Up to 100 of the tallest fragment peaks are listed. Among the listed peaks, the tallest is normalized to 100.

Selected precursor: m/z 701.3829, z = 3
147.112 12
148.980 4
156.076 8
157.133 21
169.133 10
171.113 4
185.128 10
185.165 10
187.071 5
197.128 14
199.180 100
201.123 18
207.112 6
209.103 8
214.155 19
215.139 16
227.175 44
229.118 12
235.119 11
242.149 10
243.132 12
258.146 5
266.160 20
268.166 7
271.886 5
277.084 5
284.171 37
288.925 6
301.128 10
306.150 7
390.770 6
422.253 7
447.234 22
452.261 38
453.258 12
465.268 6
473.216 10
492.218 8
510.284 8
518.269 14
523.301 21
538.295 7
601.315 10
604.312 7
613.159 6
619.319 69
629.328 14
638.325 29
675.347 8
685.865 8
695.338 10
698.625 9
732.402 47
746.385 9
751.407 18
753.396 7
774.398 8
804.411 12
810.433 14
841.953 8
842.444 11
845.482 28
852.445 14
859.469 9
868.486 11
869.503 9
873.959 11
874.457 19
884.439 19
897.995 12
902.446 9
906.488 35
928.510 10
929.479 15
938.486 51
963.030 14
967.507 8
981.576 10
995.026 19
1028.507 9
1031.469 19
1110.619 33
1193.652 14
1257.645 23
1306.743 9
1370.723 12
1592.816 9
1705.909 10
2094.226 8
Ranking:
1. LLEQIRDLEM[Oxidation]LITAYHK, probability 99%
Molecular formula: C94H156N24O28S
Monoisotopic mass: 2101.1242 Da
Precursor mass error: +1.3 ppm
Species: Pseudoramibacter alactolyticus
Order not fixed by the main ion series: Q4-I5
Fragment annotation: y1 at 147.112 | y2 at 284.171 | y3 at 447.234 | y4 at 518.269 | y5 at 619.319 | y6 at 732.402 | y7 at 845.482 | y11^2 at 675.347 | y12^2 at 753.396 | y14^2 at 873.959 | y15^2 at 938.486 | y16^2 at 995.026 | b2 at 227.175 | b7 at 868.486 | b8 at 981.576 | b9 at 1110.619 | b10 at 1257.645 | b10^2 at 629.328 | b11 at 1370.723 | b11^2 at 685.865 | y2-18 at 266.160 | y5-18 at 601.315 | y15-64^2 at 906.488 | y15-18^2 at 929.479 | y16-64^2 at 963.030 | b10-64 at 1193.652 | a2 at 199.180 | int IT-18 at 197.128 | int DL-28 at 201.123 | int QI-28 at 214.155 | int IT at 215.139 | int DL at 229.118 | int QI at 242.149 | int LE at 243.132 | int EM[Oxidation] at 277.084 | int YH at 301.128 | int TAYH at 473.216 | y14^2+i at 874.457

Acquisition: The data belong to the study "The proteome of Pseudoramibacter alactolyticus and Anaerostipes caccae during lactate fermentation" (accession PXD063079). Species listed for the study: Anaerostipes caccae and Pseudoramibacter alactolyticus. Conditions of this sample: material: cells; time: mid-exponential phase. Cleavage enzyme: trypsin. Acquisition details: instrument Q Exactive, fragmentation HCD.